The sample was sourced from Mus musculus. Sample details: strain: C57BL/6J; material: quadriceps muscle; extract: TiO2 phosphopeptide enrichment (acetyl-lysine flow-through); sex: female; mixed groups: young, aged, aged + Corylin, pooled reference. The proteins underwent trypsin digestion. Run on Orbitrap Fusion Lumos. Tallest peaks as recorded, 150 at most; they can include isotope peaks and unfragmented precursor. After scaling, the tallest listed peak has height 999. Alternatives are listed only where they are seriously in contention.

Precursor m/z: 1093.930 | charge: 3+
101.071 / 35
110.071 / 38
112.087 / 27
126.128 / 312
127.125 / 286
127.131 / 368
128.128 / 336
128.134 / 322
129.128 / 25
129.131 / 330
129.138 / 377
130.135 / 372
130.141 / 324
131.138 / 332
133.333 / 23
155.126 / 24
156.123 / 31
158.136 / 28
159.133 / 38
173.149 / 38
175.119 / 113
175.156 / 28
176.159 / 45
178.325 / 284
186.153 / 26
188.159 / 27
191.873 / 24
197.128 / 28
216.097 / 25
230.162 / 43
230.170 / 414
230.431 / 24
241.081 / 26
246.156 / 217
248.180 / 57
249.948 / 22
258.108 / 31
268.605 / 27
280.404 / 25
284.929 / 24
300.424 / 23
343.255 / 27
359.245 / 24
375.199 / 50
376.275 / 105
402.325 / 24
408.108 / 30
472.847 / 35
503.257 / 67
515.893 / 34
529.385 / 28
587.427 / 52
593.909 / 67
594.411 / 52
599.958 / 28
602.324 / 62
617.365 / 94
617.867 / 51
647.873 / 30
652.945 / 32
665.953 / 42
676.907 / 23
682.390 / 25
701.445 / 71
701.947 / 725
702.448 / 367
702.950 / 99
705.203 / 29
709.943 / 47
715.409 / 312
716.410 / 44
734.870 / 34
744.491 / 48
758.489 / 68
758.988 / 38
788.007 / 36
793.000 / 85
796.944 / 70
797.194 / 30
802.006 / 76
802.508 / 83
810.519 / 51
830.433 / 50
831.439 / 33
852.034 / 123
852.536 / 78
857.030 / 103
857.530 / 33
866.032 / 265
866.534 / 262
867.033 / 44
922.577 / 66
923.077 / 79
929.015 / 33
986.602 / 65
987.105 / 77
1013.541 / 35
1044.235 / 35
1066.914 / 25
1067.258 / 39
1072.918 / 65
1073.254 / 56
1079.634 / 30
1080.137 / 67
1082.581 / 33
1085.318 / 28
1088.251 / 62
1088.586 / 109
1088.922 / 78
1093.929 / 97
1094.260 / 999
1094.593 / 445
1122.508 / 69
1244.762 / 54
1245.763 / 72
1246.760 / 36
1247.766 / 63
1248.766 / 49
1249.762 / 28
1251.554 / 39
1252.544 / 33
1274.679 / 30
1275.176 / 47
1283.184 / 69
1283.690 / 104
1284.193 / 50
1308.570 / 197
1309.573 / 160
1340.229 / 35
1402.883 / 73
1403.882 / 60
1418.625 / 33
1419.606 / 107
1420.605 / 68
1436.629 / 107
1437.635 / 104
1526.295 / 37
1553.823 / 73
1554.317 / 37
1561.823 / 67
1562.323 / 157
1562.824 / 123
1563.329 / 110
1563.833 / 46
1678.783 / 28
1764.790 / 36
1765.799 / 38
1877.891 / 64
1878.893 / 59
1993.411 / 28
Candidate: (tmt)-K(tmt)K(tmt)LETDISQIQGEM(diox)EDIVQEAR
Probability correct: 90%
Formula: C131[13C]12H242N33[15N]3O48S | Calculated mass: 3278.7637 Da | Bond coverage: 19 of 21 | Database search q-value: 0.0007 | Observed mass: 3278.768 Da | Residues whose order the peaks leave open: T5-D6, M14-E15
Labelled peaks:
m/z 101.071: immonium Q
m/z 112.087: immonium R-NH3
m/z 126.128: reporter ion
m/z 127.125: reporter ion
m/z 127.131: reporter ion
m/z 128.128: reporter ion
m/z 128.134: reporter ion
m/z 129.128: reporter ion
m/z 129.131: reporter ion
m/z 129.138: reporter ion
m/z 130.135: reporter ion
m/z 130.141: reporter ion
m/z 131.138: reporter ion
m/z 175.119: y(1)
m/z 216.097: internal SQ
m/z 230.170: whole tag
m/z 246.156: y(2)
m/z 258.108: internal QE
m/z 375.199: y(3)
m/z 408.108: internal M(diox)ED
m/z 472.847: b(2)++
m/z 503.257: y(4)
m/z 529.385: b(3)++
m/z 587.427: b(1)
m/z 593.909: b(4)++
m/z 594.411: b(4)++ isotope
m/z 602.324: y(5)
m/z 701.947: b(6)++
m/z 702.448: b(6)++ isotope
m/z 702.950: b(6)++ 2nd isotope
m/z 715.409: y(6)
m/z 716.410: y(6) isotope
m/z 758.489: b(7)++
m/z 758.988: b(7)++ isotope
m/z 793.000: b(8)-H2O++
m/z 802.006: b(8)++
m/z 802.508: b(8)++ isotope
m/z 830.433: y(7)
m/z 831.439: y(7) isotope
m/z 857.030: b(9)-H2O++
m/z 857.530: b(9)-H2O++ isotope
m/z 866.032: b(9)++
m/z 866.534: b(9)++ isotope
m/z 867.033: b(9)++ 2nd isotope
m/z 922.577: b(10)++
m/z 923.077: b(10)++ isotope
m/z 986.602: b(11)++
m/z 987.105: b(11)++ isotope
m/z 1079.634: b(13)++
m/z 1080.137: b(13)++ isotope
m/z 1088.251: parent-NH3+++
m/z 1088.586: parent-NH3+++ isotope
m/z 1088.922: parent-NH3+++ 2nd isotope
m/z 1093.929: parent+++
m/z 1122.508: y(9)
m/z 1251.554: y(10)
m/z 1274.679: b(16)-NH3++
m/z 1275.176: b(16)-NH3++ isotope
m/z 1283.184: b(16)++
m/z 1283.690: b(16)++ isotope
m/z 1284.193: b(16)++ 2nd isotope
m/z 1308.570: y(11)
m/z 1309.573: y(11) isotope
m/z 1402.883: b(6)
m/z 1403.882: b(6) isotope
m/z 1418.625: y(12)-H2O
m/z 1419.606: y(12)-NH3
m/z 1420.605: y(12)-NH3 isotope
m/z 1436.629: y(12)
m/z 1437.635: y(12) isotope
m/z 1764.790: y(15)
m/z 1765.799: y(15) isotope
m/z 1877.891: y(16)
m/z 1878.893: y(16) isotope